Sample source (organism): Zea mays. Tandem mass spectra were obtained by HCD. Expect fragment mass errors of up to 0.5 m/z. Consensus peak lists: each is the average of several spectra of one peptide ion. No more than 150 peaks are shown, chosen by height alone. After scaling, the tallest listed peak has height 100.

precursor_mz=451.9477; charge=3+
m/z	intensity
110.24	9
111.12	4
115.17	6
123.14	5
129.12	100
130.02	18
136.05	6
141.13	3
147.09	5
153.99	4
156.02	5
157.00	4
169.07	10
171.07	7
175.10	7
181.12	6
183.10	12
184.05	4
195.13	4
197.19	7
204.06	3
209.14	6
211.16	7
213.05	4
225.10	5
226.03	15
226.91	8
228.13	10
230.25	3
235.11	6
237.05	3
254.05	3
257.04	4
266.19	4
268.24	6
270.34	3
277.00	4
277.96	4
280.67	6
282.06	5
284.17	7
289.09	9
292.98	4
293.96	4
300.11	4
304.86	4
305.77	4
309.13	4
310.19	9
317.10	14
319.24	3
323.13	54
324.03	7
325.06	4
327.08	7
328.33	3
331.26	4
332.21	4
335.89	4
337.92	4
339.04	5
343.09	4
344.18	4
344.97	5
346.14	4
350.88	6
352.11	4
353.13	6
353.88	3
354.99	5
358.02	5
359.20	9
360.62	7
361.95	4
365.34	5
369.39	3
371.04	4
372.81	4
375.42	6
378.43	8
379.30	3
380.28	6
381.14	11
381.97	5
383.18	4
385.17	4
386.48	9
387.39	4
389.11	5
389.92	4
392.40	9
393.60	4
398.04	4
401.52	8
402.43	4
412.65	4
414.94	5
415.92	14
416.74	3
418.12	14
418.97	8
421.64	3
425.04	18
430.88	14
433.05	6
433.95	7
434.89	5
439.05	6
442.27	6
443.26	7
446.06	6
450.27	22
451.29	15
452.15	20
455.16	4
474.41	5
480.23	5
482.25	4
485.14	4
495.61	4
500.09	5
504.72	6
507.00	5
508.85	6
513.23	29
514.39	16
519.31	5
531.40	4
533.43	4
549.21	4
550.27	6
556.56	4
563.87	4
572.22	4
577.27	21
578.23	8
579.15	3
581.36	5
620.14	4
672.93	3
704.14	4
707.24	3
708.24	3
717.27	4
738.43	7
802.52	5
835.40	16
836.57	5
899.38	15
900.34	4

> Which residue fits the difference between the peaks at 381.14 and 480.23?
The separation is 99.09, consistent with valine (V) at residue mass 99.07.

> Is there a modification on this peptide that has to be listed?
Yes, specifically oxidation on M11.

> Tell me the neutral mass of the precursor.
From (m/z − 1.00728) × 3 we get 1352.821 Da.

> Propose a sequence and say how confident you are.
KVVKPPKPVSM(ox)K
Reliability: firm, 99%

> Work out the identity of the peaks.
y1-H2O (129.12); y1 (147.09); b2 (228.13); y5(2+) (289.09); b3-NH3 (310.19); y3 (381.14); y4 (480.23); y5 (577.27); y5+i (578.23); y8 (899.38); y8+i (900.34)

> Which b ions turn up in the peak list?
b2.

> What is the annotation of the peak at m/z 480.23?
The m/z 480.23 peak is y4, meaning the last 4 residues (VSMK), charge 1+.

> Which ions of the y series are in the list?
y1, y3, y4, y5 and y8.

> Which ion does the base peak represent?
mz=129.12; ion=y1-H2O; description=the last residue (K), charge 1+ after loss of water